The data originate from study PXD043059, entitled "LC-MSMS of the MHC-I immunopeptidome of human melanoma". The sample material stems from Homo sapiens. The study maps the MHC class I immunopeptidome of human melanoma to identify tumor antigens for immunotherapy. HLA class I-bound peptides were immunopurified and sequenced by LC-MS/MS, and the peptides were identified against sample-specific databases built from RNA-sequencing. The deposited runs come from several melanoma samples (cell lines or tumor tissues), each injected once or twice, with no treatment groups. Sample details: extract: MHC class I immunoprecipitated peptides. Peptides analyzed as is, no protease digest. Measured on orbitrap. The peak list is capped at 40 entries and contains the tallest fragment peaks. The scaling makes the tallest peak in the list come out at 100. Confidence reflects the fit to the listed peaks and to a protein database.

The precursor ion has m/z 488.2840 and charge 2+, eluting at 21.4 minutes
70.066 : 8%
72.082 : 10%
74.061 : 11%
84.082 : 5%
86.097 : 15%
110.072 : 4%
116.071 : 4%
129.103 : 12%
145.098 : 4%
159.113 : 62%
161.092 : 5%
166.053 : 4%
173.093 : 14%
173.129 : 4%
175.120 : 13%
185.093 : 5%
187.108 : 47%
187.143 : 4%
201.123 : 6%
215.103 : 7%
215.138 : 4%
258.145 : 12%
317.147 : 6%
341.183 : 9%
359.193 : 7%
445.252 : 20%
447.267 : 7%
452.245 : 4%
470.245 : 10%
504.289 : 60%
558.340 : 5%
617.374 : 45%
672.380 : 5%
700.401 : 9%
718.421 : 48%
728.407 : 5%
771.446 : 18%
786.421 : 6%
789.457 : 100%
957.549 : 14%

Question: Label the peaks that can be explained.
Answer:
- 175.120: y1
- 447.267: y4
- 504.289: y5
- 617.374: y6
- 718.421: y7
- 789.457: y8
- 187.108: b2
- 258.145: b3
- 359.193: b4
- 771.446: y8-H2O
- 341.183: b4-H2O
- 159.113: a2
- 145.098: int. AT-CO
- 173.093: int. AT
- 187.143: int. TL-CO
- 215.138: int. TL
- 72.082: imm. V
- 74.061: imm. T
- 84.082: imm. K-NH3
- 86.097: imm. L/I

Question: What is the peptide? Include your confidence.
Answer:
  SVATLGGSKR, 99%
Likely co-fragmented peptide: STNNIAQAR, charge 2, m/z 487.76; its peaks: y4 445.252, y5 558.340, y6 672.380, y7 786.421